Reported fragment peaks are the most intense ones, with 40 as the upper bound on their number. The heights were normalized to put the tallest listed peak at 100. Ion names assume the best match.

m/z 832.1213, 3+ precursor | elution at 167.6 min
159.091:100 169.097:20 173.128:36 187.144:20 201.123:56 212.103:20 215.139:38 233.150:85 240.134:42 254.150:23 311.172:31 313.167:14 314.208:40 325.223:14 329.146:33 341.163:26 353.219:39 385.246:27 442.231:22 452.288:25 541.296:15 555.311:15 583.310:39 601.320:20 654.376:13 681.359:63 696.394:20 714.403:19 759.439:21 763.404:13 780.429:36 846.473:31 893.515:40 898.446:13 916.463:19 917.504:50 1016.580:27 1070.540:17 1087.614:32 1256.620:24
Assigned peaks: 159.091 immonium W | 169.097 int. PA | 173.128 a(2) | 201.123 b(2) | 215.139 y(2)-H2O | 233.150 y(2) | 240.134 int. PAA | 314.208 b(3) | 329.146 int. VND | 341.163 int. PGW | 353.219 int. PAAL | 385.246 b(4) | 442.231 int. LVND | 452.288 int. PAALV | 583.310 b(6)-H2O | 601.320 b(6) | 696.394 b(7)-H2O | 714.403 b(7) | 898.446 b(9)-H2O | 916.463 b(9) | 1070.540 b(11) | 1256.620 b(12)
Top hit: SIIASELSDPGWPAALVNDVLLTL (strong)
PTMs: none
Formula: C114H184N26O36
Precursor error: +2.2 ppm
Matched intensity: 61%
Bonds covered: 9 of 23
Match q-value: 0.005

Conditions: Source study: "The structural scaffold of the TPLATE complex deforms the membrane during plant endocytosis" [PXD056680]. The sample was taken from Arabidopsis thaliana. Proteolytic enzyme: trypsin.